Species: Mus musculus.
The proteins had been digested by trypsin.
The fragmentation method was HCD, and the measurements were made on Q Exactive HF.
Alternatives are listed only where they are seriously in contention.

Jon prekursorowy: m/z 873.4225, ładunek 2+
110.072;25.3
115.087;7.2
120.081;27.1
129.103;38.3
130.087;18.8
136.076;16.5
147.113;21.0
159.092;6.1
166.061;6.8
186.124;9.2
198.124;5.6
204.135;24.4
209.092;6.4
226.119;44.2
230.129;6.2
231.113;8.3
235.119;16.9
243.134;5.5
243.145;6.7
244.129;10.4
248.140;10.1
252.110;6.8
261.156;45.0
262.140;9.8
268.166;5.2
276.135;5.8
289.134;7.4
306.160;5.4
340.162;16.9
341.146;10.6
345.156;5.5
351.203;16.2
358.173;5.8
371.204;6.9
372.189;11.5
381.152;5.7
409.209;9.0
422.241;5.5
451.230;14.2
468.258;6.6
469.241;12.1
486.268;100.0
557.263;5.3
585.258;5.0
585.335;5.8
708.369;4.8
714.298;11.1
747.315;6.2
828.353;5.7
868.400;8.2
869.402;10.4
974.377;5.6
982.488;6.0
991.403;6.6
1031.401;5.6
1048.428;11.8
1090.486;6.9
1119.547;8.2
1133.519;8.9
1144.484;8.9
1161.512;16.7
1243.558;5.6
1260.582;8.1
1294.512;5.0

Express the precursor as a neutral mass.
1744.830 Da, found by subtracting 1.00728 from the m/z and multiplying the difference by 2.

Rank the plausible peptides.
WFNHENYGLVPQNK
Est. probability: 0.99
Close rivals: n/a

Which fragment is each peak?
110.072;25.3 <imm H>
115.087;7.2 <?>
120.081;27.1 <imm F>
129.103;38.3 <y1-H2O>
130.087;18.8 <y1-NH3>
136.076;16.5 <imm Y>
147.113;21.0 <y1>
159.092;6.1 <imm W>
166.061;6.8 <?>
186.124;9.2 <?>
198.124;5.6 <internal PQ-CO>
204.135;24.4 <?>
209.092;6.4 <?>
226.119;44.2 <internal PQ>
230.129;6.2 <?>
231.113;8.3 <?>
235.119;16.9 <?>
243.134;5.5 <?>
243.145;6.7 <y2-H2O>
244.129;10.4 <y2-NH3>
248.140;10.1 <?>
252.110;6.8 <internal NH>
261.156;45.0 <y2>
262.140;9.8 <?>
268.166;5.2 <?>
276.135;5.8 <?>
289.134;7.4 <?>
306.160;5.4 <a2>
340.162;16.9 <internal PQN>
341.146;10.6 <?>
345.156;5.5 <?>
351.203;16.2 <?>
358.173;5.8 <?>
371.204;6.9 <y3-H2O>
372.189;11.5 <y3-NH3>
381.152;5.7 <internal NHE>
409.209;9.0 <?>
422.241;5.5 <?>
451.230;14.2 <?>
468.258;6.6 <y4-H2O>
469.241;12.1 <y4-NH3>
486.268;100.0 <y4>
557.263;5.3 <a4>
585.258;5.0 <b4>
585.335;5.8 <y5>
708.369;4.8 <?>
714.298;11.1 <b5>
747.315;6.2 <?>
828.353;5.7 <?>
868.400;8.2 <?>
869.402;10.4 <?>
974.377;5.6 <b7-NH3>
982.488;6.0 <?>
991.403;6.6 <b7>
1031.401;5.6 <b8-NH3>
1048.428;11.8 <b8>
1090.486;6.9 <?>
1119.547;8.2 <?>
1133.519;8.9 <a9>
1144.484;8.9 <b9-NH3>
1161.512;16.7 <b9>
1243.558;5.6 <b10-NH3>
1260.582;8.1 <b10>
1294.512;5.0 <?>

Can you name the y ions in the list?
y1, y2, y4 and y5.

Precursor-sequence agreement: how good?
The theoretical value, m/z 873.4234, yields a relative error of -1.0 ppm.

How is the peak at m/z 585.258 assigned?
m/z 585.258 is due to b4, that is, the first 4 residues (WFNH), charge 1+.